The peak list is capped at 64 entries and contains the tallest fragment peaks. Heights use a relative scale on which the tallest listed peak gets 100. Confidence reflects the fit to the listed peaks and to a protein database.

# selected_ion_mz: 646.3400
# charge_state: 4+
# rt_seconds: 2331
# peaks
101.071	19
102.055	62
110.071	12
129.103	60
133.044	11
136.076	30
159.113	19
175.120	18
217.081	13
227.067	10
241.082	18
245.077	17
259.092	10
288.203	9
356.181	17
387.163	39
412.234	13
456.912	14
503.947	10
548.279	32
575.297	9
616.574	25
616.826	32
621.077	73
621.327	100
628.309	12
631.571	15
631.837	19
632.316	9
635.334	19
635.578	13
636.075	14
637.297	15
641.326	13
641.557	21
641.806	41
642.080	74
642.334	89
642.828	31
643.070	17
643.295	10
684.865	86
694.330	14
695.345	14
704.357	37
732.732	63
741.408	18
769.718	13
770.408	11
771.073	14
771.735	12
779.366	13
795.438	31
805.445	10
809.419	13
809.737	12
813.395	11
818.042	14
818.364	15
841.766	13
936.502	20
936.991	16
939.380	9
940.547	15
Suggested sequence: RDDAPRPGQPGGQGPRPAGTAAPVRT (0.90)
Chemical formula: C107H176N40O35
Monoisotopic mass: 2581.3222 Da
Precursor mass error: +3.4 ppm
Explained intensity: 35%
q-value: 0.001
Matched peaks:
y17^2+	795.438
y20^2+	936.502
y23^3+	732.732
y24^3+	771.073
y25^3+	809.419
b3	387.163
b6^2+	356.181
b14^2+	695.345
b16^3+	548.279
b22^3+	704.357
y1-H2O	102.055
b6-NH3	694.330
b16-NH3^2+	813.395
parent-NH3^4+	642.080
immonium Q	101.071
parent-NH3^4+ isotope	642.334

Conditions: Recorded for this sample: material: tempeh; extract: SDS lysate, S-Trap tryptic peptides. Proteolytic enzyme: trypsin. For these measurements the instrument was Orbitrap Exploris 480 and fragmentation was done by HCD.